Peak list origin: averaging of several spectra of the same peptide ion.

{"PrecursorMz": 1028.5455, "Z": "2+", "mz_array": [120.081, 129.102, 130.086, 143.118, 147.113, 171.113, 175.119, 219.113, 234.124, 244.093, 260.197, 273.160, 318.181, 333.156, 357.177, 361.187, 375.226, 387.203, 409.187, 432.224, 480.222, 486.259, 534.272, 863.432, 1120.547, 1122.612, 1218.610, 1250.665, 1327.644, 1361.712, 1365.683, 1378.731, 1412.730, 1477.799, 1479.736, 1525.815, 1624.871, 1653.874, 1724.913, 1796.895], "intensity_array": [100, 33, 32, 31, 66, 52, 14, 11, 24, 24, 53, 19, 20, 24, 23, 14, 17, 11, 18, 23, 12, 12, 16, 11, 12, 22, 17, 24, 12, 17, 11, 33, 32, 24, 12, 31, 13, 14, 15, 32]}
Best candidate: VAFNFVQQGNLSLLQDIK and a sodium ion in place of a proton (+21.982 Da), position not fixed by the fragments
Est. probability: 99%
Alternative assignments: none found
Protein's organism: Escherichia coli
Peak annotations: 120.081 is F immonium; 147.113 is y1; 260.197 is y2; 171.113 is b2; 129.102 is y1-H2O; 1378.731 is y12; 130.086 is y1-NH3; 1796.895 is b16; 143.118 is a2; 1477.799 is y13; 1250.665 is y11; 333.156 is int. AFN; 432.224 is b4; 1122.612 is y10; 318.181 is b3; 409.187 is int. FNF; 1361.712 is y12-NH3; 361.187 is int. NFV; 1624.871 is y14; 480.222 is int. AFNF; 219.113 is int. AF

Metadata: Species: Escherichia coli. The data were collected using HCD fragmentation.